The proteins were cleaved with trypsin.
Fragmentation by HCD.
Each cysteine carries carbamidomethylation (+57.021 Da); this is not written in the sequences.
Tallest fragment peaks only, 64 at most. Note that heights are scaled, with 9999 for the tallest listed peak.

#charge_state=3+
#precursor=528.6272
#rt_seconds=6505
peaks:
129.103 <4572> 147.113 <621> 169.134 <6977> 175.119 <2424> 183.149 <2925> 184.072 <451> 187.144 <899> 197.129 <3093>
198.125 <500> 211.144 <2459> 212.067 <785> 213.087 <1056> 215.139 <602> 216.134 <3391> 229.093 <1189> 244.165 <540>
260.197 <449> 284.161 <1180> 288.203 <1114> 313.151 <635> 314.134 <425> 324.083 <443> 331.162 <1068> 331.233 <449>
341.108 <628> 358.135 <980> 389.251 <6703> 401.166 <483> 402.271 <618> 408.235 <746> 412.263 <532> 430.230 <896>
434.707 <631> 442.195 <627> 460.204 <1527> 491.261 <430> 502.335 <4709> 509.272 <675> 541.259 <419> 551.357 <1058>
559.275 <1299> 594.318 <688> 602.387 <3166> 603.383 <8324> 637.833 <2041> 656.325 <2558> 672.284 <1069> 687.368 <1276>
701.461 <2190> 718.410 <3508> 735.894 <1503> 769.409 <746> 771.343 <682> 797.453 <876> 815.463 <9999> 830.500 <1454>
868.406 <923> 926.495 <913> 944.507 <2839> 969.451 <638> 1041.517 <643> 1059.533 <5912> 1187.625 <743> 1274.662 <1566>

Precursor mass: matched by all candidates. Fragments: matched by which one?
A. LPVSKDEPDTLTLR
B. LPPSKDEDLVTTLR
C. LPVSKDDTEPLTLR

A - LPVSKDEPDTLTLR. How many b and y ions does each candidate match? 18 for A, 6 for B and 13 for C.

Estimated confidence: 0.99
Peak labels:
int. PV-28	169.134
y1	175.119
a2	183.149
int. TL-28	187.144
int. PV	197.129
int. SK-18	198.125
b2	211.144
int. PD	213.087
int. TL	215.139
int. SK	216.134
int. PVS	284.161
y2	288.203
int. SKD-18	313.151
int. PDT	314.134
int. SKD	331.162
y3	389.251
y7(2+)	408.235
int. VSKD	430.230
int. SKDE	460.204
y4	502.335
y10(2+)	594.318
y5	603.383
y11(2+)	637.833
int. PVSKDE	656.325
y12(2+)	687.368
y6	718.410
y13(2+)	735.894
b7	769.409
y7-18	797.453
y7	815.463
y8-18	926.495
y8	944.507
y9-18	1041.517
y9	1059.533
y10	1187.625
y11	1274.662